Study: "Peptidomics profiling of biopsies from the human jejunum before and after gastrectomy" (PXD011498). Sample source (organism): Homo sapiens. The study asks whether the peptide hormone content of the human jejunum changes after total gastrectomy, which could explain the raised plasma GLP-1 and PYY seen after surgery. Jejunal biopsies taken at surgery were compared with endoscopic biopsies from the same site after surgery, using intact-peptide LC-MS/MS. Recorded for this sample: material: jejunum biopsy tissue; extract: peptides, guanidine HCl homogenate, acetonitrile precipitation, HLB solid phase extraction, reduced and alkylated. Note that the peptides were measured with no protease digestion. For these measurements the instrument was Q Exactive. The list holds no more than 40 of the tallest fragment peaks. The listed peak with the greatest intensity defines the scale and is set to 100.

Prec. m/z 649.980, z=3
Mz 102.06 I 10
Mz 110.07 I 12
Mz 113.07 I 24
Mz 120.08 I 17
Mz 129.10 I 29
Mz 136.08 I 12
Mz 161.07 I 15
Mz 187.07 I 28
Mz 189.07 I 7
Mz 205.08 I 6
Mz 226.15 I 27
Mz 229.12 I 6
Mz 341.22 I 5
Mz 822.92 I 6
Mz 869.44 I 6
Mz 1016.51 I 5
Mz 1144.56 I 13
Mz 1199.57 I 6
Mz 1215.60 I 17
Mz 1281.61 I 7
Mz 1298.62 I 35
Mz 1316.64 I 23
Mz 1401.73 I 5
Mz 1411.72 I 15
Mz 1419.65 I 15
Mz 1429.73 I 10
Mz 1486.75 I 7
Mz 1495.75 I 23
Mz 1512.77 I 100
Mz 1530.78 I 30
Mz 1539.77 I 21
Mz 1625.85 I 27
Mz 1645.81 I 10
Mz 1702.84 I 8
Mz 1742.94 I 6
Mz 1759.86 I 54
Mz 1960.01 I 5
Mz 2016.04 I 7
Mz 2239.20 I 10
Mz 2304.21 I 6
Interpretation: GMGYSMYREFWAKPKP [0.90]
Theoretical neutral mass: 1946.9171 Da
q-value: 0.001
Taxon: Homo sapiens
Precursor neutral mass: 1946.918 Da
Stretches of unproven order: G1-M2, S5-K13, P14-P16
Annotated peaks: y14 = 1759.86; y2-H2O = 226.15; y12 = 1539.77; F immonium = 120.08; a2 = 161.07; Y immonium = 136.08; E immonium = 102.06; y13 = 1702.84; b2 = 189.07; y3 = 341.22
Probable second peptide in the scan: QINRYGHFQATITIVEG, charge 3, m/z 649.68; its peaks: y2 = 205.08; b7 = 869.44; b8 = 1016.51; b9 = 1144.56; b10 = 1215.60; b11 = 1316.64; b12 = 1429.73; b13 = 1530.78; b15 = 1742.94